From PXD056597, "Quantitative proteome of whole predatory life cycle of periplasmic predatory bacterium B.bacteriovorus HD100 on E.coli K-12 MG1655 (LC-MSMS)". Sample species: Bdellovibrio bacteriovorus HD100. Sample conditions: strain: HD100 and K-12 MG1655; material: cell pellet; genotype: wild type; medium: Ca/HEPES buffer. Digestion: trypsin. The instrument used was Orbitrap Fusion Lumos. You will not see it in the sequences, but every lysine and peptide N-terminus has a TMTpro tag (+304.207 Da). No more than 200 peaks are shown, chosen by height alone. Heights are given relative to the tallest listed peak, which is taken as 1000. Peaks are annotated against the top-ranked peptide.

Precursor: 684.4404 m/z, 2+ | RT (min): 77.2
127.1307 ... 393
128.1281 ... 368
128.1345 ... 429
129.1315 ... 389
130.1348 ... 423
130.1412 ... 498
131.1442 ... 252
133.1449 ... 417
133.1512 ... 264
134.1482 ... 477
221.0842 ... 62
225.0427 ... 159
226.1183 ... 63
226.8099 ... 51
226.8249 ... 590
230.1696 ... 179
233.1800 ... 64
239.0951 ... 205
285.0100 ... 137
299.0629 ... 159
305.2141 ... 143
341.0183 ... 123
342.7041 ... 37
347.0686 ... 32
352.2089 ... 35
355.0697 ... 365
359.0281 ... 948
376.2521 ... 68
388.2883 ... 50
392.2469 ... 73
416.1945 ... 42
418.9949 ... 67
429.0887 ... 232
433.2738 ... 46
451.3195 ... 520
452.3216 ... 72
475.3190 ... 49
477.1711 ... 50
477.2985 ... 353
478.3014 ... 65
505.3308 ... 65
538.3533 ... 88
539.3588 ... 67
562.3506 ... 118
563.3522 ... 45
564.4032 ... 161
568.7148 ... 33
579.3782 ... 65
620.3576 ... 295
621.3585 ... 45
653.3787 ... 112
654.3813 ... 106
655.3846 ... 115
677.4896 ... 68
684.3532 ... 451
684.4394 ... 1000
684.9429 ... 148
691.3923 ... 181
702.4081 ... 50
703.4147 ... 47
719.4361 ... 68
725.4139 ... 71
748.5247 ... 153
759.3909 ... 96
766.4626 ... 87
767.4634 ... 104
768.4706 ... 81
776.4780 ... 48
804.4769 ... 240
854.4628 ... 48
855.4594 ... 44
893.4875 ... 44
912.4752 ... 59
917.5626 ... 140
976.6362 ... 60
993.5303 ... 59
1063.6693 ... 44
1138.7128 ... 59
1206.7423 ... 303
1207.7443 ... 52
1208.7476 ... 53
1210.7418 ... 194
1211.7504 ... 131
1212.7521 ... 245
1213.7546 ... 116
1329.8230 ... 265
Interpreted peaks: 451.3195 y1, 564.4032 y2, 677.4896 y3, 748.5247 y4, 976.6362 y6, 392.2469 b1, 505.3308 b2, 620.3576 b3, 691.3923 b4, 804.4769 b5, 917.5626 b6, 776.4780 a5, 684.4394 precursor^2, 305.2141 cleaved tag, 127.1307 tag reporter, 128.1281 tag reporter, 128.1345 tag reporter, 129.1315 tag reporter, 130.1348 tag reporter, 130.1412 tag reporter, 131.1442 tag reporter, 133.1449 tag reporter, 133.1512 tag reporter, 134.1482 tag reporter, 452.3216 y1+i, 621.3585 b3+i, 684.9429 precursor^2+i
Candidates:
1. SLDALLK	0.85
2. SIDAIIK	0.15
The sequence fits with Ile and with Leu.
Modifications: only the fixed ones | Monoisotopic mass: 1366.8681 Da | Bonds covered: 6 of 6 | Measured neutral mass: 1366.866 Da